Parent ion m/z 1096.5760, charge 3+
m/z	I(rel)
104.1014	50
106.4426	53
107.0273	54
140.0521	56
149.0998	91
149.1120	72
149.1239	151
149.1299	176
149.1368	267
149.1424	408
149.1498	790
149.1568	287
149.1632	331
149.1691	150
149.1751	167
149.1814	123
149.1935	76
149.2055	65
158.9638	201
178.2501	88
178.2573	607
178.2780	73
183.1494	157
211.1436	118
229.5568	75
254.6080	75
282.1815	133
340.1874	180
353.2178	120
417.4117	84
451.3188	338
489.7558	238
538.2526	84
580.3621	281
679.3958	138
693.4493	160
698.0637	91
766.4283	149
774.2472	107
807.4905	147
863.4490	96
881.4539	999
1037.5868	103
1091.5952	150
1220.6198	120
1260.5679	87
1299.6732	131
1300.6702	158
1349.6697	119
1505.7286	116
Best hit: (+304.21)-SSSLSDPLEESSPIAAIFDTENLEK(+304.21), 99%
Molecular formula: C131[13C]14H233N29[15N]4O52
Precursor mass error: +3.3 ppm
Backbone bonds with an ion: 12 of 24
Source protein: Desmoplakin (Dsp, E9Q557)
Location: 2618-2642
Organism: Mus musculus
Interpreted peaks:
ion	m/z
PIA internal	282.1815
PLE internal	340.1874
PIAA internal	353.2178
y1	451.3188
y2	580.3621
b4	679.3958
y3	693.4493
b5	766.4283
y4	807.4905
b6-H2O	863.4490
b6	881.4539
y6	1037.5868
b8	1091.5952
b9	1220.6198
y8	1299.6732
y8 isotope	1300.6702
b10	1349.6697
b12-H2O	1505.7286

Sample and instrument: Sample from Mus musculus. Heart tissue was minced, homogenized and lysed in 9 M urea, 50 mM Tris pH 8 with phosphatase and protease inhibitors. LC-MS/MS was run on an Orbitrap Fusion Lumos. Sample details: material: heart. The protein sample was treated with trypsin for digestion. Tandem mass spectra were obtained on Orbitrap Fusion Lumos by means of HCD fragmentation.